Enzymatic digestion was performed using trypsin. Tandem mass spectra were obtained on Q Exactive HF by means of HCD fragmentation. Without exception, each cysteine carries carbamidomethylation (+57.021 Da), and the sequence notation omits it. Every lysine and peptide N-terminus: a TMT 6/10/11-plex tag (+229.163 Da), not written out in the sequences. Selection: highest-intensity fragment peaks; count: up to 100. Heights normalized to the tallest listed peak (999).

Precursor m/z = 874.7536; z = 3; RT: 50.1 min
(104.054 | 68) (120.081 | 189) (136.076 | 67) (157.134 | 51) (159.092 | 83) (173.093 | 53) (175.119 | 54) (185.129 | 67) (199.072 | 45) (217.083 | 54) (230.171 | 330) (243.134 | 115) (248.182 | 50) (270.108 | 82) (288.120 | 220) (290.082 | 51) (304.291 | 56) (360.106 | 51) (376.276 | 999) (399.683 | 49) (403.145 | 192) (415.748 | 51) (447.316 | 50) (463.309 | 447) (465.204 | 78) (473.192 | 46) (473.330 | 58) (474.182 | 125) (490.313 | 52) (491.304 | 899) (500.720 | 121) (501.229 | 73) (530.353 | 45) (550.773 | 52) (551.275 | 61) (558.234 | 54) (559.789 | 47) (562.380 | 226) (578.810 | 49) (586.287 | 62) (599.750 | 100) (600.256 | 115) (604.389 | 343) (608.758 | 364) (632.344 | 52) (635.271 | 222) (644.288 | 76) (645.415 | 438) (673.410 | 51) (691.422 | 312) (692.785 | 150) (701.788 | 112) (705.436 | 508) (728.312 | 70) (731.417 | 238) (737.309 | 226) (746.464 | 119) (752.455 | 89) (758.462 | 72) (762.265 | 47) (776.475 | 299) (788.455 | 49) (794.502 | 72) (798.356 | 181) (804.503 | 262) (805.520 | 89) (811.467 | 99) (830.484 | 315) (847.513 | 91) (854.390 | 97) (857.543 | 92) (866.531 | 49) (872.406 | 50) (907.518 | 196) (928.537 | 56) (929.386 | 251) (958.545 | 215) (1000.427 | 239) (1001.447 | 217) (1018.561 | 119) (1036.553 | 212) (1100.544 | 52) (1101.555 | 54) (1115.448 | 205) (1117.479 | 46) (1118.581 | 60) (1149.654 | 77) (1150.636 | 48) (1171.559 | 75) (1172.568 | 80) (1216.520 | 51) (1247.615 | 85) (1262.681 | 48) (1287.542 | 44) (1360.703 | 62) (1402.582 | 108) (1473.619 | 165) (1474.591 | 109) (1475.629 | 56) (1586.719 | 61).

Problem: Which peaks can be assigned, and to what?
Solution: 376.276 [y1], 491.304 [y2], 604.389 [y3], 705.436 [y4], 776.475 [y5], 907.518 [y6], 1036.553 [y7], 1149.654 [y8], 798.356 [b4], 929.386 [b5], 1000.427 [b6], 1115.448 [b7], 1216.520 [b8], 1287.542 [b9], 1402.582 [b10], 1473.619 [b11], 1586.719 [b12], 758.462 [y5-H2O], 1018.561 [y7-H2O], 270.108 [int. ADT-H2O], 288.120 [int. ADT], 403.145 [int. DTAD], 104.054 [immonium M], 136.076 [immonium Y], 230.171 [intact tag]

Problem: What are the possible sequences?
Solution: YM[+15.9949]EEMADTADAIEMATLDK
Reliability: high

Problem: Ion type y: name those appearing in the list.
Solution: y1, y2, y3, y4, y5, y6, y7 and y8.

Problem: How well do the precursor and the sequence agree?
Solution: The m/z calculates to 874.7512, so the error is +2.8 ppm.

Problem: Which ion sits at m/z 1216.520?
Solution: You are looking at b8 at m/z 1216.520, which corresponds to the first 8 residues (YMEEMADT), charge 1+.